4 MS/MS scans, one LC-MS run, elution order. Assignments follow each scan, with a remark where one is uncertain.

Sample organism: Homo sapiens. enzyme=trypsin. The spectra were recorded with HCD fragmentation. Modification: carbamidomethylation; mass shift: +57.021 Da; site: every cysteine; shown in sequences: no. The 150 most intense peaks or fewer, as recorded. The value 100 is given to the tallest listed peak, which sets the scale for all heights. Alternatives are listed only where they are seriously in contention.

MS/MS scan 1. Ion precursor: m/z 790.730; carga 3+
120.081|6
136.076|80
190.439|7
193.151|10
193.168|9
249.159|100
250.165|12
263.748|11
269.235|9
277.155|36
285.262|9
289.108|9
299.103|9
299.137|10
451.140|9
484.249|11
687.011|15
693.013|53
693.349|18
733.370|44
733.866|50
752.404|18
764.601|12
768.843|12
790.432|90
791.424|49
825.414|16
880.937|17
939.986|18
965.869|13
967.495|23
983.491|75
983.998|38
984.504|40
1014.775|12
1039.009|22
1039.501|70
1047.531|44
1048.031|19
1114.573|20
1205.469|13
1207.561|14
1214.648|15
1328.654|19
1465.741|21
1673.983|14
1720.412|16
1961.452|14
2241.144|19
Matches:
  YLQSTQAIHDVFSQYKNTAR (high, 90%)
Labelled peaks:
y6 752.404
y8 967.495
y8 2+ 484.249
y9 1114.573
y11 1328.654
y12 1465.741
y12 2+ 733.370
y14 2+ 825.414
y16 2+ 939.986
y17 2+ 983.491
y18 2+ 1047.531
b2 277.155
y15-NH3 2+ 880.937
y18-NH3 2+ 1039.009
a2 249.159
imm. F 120.081
imm. Y 136.076
a2 isotope 250.165
y12 2+ isotope 733.866
y17 2+ isotope 983.998
y17 2+ 2nd isotope 984.504
y18 2+ isotope 1048.031

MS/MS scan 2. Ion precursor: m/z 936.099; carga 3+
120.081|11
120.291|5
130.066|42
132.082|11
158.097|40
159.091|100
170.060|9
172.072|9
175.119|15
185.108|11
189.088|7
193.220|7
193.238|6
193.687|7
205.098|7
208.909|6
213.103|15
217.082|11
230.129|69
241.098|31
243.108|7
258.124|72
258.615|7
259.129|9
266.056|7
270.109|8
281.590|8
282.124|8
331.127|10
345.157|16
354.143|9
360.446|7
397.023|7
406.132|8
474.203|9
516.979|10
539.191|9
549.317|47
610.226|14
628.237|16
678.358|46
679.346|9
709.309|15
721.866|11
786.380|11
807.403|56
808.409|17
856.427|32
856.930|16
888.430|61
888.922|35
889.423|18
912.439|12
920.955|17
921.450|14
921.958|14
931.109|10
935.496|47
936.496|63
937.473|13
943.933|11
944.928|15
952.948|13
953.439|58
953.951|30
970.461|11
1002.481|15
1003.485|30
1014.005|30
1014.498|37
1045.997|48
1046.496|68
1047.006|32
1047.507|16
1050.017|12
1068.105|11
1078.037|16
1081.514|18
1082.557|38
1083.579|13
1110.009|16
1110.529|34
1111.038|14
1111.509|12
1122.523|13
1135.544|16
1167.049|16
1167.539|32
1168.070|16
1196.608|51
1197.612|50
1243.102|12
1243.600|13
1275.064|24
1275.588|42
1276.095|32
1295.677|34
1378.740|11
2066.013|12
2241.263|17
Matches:
  WASENGASVEGFEM[+15.9949]VNFKEEGFGLR (very high, 99%)
Labelled peaks:
y1 175.119
y5 549.317
y6 678.358
y7 807.403
y9 1082.557
y10 1196.608
y11 1295.677
y12 2+ 721.866
y13 2+ 786.380
y15 2+ 888.430
y16 2+ 952.948
y17 2+ 1002.481
y18 2+ 1045.997
y19 2+ 1081.514
y21 2+ 1167.049
b2 258.124
b3 345.157
b4 474.203
y15-CH4SO 2+ 856.427
y16-H2O 2+ 943.933
y18-CH4SO 2+ 1014.005
b6-NH3 628.237
a2 230.129
int(NG) 172.072
int(SE-CO) 189.088
int(GF) 205.098
int(SE) 217.082
int(NGA) 243.108
int(SEN) 331.127
imm. F 120.081
imm. W 159.091
b2 isotope 259.129
y7 isotope 808.409
y15-CH4SO 2+ isotope 856.930
y18-CH4SO 2+ isotope 1014.498
y18 2+ isotope 1046.496
y18 2+ 2nd isotope 1047.006
y18 2+ 3rd isotope 1047.507
y10 isotope 1197.612

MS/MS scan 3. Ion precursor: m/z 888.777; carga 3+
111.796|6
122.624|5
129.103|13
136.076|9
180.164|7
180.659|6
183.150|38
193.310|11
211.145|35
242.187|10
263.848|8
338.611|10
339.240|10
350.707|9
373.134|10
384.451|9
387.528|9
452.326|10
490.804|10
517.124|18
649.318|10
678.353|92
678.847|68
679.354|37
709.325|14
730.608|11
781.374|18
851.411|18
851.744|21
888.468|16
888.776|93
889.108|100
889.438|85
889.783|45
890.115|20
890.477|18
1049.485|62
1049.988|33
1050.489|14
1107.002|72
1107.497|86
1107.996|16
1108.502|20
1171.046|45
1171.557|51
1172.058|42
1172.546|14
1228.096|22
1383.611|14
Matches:
  LPLKDSFTYEDYRWAVSSVMTR (low, 60%)
Labelled peaks:
y11 2+ 678.353
y17 2+ 1049.485
y18 2+ 1107.002
y19 2+ 1171.046
b2 211.145
b4 452.326
a2 183.150
prec 3+ 888.776
int(LK) 242.187
int(PLK) 339.240
imm. Y 136.076
prec 3+ isotope 889.108
prec 3+ 2nd isotope 889.438
y17 2+ isotope 1049.988
y17 2+ 2nd isotope 1050.489
y18 2+ isotope 1107.497
y18 2+ 2nd isotope 1107.996
y18 2+ 3rd isotope 1108.502
y19 2+ isotope 1171.557
y19 2+ 2nd isotope 1172.058

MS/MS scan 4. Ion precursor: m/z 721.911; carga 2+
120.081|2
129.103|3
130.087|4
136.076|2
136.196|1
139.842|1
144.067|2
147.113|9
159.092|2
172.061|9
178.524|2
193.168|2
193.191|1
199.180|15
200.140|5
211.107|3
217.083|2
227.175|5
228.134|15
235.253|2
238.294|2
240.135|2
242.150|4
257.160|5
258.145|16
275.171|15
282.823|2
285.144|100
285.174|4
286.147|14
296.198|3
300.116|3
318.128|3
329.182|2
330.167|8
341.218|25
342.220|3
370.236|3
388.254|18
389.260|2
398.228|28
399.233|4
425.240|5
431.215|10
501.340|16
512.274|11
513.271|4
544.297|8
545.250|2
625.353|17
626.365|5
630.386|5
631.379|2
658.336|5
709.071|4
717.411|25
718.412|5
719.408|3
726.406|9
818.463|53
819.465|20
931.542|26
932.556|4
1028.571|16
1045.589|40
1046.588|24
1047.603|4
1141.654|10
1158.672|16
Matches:
  [+42.0106]-EILNLTSELLQK (very high, 99%)
Labelled peaks:
y1 147.113
y2 275.171
y3 388.254
y4 501.340
y5 630.386
y6 717.411
y7 818.463
y8 931.542
y9 1045.589
y10 1158.672
b1 172.061
b2 285.144
b3 398.228
b4 512.274
b5 625.353
b6 726.406
y1-H2O 129.103
y1-NH3 130.087
y2-H2O 257.160
y2-NH3 258.145
y9-NH3 1028.571
y10-NH3 1141.654
a1 144.067
a3 370.236
int(IL-CO) 199.180
int(LN-CO) 200.140
int(SE) 217.083
int(IL) 227.175
int(LN) 228.134
int(LQ) 242.150
int(TSE) 318.128
int(NLT) 329.182
int(SEL) 330.167
int(ILN) 341.218
int(LTSE) 431.215
b2 isotope 286.147
int(ILN) isotope 342.220
y3 isotope 389.260
b3 isotope 399.233
y6 isotope 718.412
y7 isotope 819.465
y9 isotope 1046.588